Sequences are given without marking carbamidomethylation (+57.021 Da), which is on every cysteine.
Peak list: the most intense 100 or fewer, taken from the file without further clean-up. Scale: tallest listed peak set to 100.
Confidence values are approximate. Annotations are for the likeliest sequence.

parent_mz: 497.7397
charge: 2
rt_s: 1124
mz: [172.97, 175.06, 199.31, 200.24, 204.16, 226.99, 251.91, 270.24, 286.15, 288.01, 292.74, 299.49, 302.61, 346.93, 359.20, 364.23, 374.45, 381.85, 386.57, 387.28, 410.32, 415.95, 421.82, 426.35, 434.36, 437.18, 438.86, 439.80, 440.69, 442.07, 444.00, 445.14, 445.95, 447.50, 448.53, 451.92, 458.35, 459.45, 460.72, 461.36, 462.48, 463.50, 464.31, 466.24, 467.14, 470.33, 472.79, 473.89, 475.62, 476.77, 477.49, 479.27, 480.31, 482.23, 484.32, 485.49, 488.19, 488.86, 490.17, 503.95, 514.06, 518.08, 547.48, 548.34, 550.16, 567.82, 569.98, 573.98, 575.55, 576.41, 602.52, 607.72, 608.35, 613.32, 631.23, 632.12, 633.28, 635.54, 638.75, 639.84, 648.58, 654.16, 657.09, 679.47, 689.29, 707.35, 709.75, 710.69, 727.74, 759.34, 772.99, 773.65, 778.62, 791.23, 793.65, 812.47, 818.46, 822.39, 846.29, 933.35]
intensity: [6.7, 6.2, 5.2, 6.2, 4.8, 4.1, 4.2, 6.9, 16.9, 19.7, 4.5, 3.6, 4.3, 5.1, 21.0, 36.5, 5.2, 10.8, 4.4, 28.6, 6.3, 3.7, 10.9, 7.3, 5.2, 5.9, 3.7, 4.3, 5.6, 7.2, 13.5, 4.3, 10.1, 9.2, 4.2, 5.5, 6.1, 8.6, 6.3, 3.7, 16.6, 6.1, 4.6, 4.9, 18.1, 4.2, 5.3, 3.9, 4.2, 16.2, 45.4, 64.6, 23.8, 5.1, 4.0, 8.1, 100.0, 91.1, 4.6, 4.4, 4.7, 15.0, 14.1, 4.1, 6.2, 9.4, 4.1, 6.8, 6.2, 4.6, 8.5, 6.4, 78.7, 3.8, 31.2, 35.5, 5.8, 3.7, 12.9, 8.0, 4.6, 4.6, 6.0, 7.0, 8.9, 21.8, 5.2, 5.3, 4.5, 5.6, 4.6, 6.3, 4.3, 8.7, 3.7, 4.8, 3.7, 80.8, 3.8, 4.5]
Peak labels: 204.16 = y(2) +GK | 364.23 = y(3) +C | 477.49 = y(4) +L | 608.35 = y(5) +M | 707.35 = y(6) +V | 822.39 = y(7) +D | 462.48 = y(8)++ +T | 172.97 = b(2) +AT | 288.01 = b(3) +D | 387.28 = b(4) +V | 518.08 = b(5) +M | 631.23 = b(6) +L | 791.23 = b(7) +C | 613.32 = b(6)-H2O | 359.20 = a(4) | 488.86 = prec-H2O++
Top hit: ATDVMLCGK (prob. 0.99)
Modifications: only the fixed ones
Chemical formula: C40H71N11O14S2
Precursor mass error: +2.5 ppm
Matched intensity: 41%
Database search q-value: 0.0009
Precursor neutral mass: 993.465 Da
Residues whose order the peaks leave open: G8-K9

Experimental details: The study examines how salt (NaCl) concentration in the growth medium affects squalene metabolism in the thraustochytrid Thraustochytrium sp. ATCC 26185. Cells grown at 0 and 5 g/L NaCl were harvested at the point of highest specific squalene productivity and compared by fractionated proteomics. The sample: organism: Thraustochytrium sp; strain: ATCC 26185; material: cells; treatment: NaCl 0 g/L. Digest: trypsin. Fragmentation type: CID. Fragments were measured at unit resolution, so match them within 0.5 m/z.